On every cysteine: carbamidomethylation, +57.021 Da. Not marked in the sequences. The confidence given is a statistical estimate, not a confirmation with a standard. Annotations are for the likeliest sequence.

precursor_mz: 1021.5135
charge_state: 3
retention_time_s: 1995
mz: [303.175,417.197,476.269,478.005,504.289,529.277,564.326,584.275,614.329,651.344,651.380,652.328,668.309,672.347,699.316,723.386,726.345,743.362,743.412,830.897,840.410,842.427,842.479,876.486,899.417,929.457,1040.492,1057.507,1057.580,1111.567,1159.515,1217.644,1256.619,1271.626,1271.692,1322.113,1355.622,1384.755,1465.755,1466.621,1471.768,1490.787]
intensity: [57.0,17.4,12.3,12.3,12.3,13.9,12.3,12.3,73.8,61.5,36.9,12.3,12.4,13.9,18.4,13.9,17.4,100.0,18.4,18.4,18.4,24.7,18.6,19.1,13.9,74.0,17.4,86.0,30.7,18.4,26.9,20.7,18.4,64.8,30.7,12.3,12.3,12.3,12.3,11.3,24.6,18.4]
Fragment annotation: y2 (303.175); y5 (614.329); y6 (743.362); y7 (842.427); y8 (929.457); y9 (1057.507); y9 2+ (529.277); y11 (1271.626); y13 (1471.768); b4 (504.289); b5 (651.344); b10 (1217.644); y6-NH3 (726.345); y9-NH3 (1040.492); y25-NH3 2+ (1465.755); b14-H2O 2+ (830.897); int. TSID (417.197)
Proposed sequence: DKFLFPQNNLCITSIDVQSVEPVDQR
P(correct): 0.90
PTMs: only the fixed ones
Elemental formula: C134H212N36O44S
Precursor mass error: +0.3 ppm
Intensity explained: 61%
Backbone bonds with an ion: 11 of 25
Protein: Major vault protein shoulder domain-containing protein (T265_16295, A0A074Z472)
Residues: 14-39
Measured neutral mass: 3061.519 Da

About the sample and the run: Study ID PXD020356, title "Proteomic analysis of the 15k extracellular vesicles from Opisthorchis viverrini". Taxon: Opisthorchis viverrini. Experimental condition: material: extracellular vesicles pelleting at 15,000 g (microvesicles); extract: EV cargo (luminal) proteins. Digestion enzyme: trypsin. Spectrometer: TripleTOF 6600.